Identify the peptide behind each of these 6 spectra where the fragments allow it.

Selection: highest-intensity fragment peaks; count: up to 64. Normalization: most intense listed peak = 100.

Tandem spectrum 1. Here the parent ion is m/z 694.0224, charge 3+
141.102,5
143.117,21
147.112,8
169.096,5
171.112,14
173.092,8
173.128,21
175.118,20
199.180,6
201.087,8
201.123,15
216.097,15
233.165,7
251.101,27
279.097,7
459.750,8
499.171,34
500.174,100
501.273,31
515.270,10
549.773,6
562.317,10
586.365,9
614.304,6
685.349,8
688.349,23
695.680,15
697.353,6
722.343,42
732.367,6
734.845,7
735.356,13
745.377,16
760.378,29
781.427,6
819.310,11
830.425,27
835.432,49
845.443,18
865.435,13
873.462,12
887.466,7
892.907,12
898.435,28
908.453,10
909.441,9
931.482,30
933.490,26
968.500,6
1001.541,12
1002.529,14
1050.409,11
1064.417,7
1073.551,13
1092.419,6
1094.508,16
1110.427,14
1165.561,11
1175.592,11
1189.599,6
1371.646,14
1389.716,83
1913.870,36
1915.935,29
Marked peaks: 147.11: y1, 216.10: b2, 549.77: b11 2+, 562.32: y5, 614.30: b12-H2O 2+, 688.35: precursor-NH3 3+, 722.34: y6, 835.43: y7, 898.44: b9, 1915.94: b18-H2O
Suggested sequence: SQSVRPGADVTFIC(cam)TAK(fo)SK (0.30); alternatively SQSVRPGADVTFIC(cam)TAKSK(fo) (0.05)

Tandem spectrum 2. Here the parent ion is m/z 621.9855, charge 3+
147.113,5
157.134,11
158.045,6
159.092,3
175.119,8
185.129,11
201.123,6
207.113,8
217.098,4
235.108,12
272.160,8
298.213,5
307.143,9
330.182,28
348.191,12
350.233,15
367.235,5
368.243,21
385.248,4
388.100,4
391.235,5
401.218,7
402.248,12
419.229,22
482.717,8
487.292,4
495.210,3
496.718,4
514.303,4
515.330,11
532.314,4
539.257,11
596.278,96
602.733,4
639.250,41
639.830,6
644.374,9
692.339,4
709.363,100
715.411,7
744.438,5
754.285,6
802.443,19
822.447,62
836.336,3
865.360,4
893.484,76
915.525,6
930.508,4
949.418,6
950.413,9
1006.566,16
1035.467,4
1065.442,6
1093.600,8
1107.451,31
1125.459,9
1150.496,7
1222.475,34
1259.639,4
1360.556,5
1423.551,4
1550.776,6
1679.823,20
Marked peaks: 157.13: a2, 175.12: y1, 185.13: b2, 402.25: y4, 515.33: y5, 644.37: y6, 715.41: y7, 802.44: y8, 836.34: b7, 915.53: y9, 949.42: b8, 1550.78: y14, 1679.82: y15
Suggested sequence: ALEEQNELLSAELGGLR with a sodium ion in place of a proton (+21.982 Da); the site is not settled (0.40)

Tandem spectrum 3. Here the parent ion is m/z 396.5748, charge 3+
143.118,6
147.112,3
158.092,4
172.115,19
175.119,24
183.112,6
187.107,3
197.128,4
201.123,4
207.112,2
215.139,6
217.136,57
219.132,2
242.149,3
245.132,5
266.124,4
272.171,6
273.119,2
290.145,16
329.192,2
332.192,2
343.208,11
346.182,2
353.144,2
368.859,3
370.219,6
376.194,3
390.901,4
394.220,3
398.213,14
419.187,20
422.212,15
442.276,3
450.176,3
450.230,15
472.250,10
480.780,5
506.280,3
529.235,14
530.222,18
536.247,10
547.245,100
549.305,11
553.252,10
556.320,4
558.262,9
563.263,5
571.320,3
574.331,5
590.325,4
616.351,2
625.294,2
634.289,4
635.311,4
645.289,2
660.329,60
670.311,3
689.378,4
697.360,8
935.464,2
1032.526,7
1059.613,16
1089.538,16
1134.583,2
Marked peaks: 158.09: y1-NH3, 175.12: y1, 376.19: y3, 390.90: precursor-NH3 3+, 472.25: y4-NH3, 480.78: y8 2+, 590.33: y5, 1059.61: y9
Suggested sequence: KVEK(me)VTISNR (0.25); alternatively K(me)VEKVTISNR (0.10); alternatively KVE(me)KVTISNR (0.05)

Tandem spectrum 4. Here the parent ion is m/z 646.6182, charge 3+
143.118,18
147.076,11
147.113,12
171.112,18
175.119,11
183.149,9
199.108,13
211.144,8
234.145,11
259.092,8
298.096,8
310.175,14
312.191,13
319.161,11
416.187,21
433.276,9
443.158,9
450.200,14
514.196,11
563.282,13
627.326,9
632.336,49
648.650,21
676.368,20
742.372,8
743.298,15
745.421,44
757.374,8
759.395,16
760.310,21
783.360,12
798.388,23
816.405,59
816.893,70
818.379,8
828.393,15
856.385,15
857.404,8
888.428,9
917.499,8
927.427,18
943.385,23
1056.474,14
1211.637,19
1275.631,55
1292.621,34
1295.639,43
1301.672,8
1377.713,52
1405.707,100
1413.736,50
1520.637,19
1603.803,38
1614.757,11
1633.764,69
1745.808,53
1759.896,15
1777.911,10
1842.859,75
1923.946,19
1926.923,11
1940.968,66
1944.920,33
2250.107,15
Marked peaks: 175.12: y1, 798.39: b7, 927.43: b8, 1056.47: b9
Suggested sequence: (cam)-EPGLESKEEESAMSSDR (0.25)

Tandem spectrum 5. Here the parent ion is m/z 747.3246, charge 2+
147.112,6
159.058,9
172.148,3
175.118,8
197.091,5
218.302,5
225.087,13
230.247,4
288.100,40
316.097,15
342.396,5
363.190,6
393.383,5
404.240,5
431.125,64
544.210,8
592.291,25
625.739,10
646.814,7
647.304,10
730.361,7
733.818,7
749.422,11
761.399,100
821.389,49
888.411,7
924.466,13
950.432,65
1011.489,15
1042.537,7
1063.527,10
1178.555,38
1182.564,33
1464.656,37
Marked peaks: 147.11: y1, 159.06: a1, 288.10: a2, 316.10: b2, 363.19: y3, 431.13: b3, 544.21: b4, 592.29: y5, 821.39: y7, 950.43: y8, 1063.53: y9, 1178.56: y10
Suggested sequence: (+26)-C(cam)EDLETQTQSEK (0.85)
PTMs: an acetaldehyde adduct on the N-terminus and carbamidomethylation on C1
Mass error: -0.3 ppm
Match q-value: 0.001
Species: Homo sapiens

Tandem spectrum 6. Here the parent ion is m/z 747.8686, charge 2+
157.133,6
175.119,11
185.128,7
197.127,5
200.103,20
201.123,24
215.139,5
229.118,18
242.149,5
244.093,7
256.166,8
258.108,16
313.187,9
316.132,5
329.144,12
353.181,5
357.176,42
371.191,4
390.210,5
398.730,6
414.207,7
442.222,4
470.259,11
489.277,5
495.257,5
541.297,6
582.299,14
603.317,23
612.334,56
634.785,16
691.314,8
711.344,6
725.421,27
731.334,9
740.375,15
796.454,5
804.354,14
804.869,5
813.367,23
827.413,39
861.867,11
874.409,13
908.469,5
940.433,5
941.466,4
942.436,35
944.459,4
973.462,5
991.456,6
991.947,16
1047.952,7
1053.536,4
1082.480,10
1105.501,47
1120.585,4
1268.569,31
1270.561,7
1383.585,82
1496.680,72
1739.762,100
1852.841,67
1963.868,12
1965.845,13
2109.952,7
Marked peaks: 316.13: b3, 603.32: y5-H2O, 711.34: b7, 874.41: b8
Suggested sequence: (+26)-TGMLPANYIEFVN (0.25)

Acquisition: Organism: Homo sapiens. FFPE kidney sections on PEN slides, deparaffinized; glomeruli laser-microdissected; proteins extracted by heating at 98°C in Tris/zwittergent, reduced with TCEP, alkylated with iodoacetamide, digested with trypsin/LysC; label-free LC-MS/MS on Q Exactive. Digestion was done with trypsin. Spectra from Q Exactive.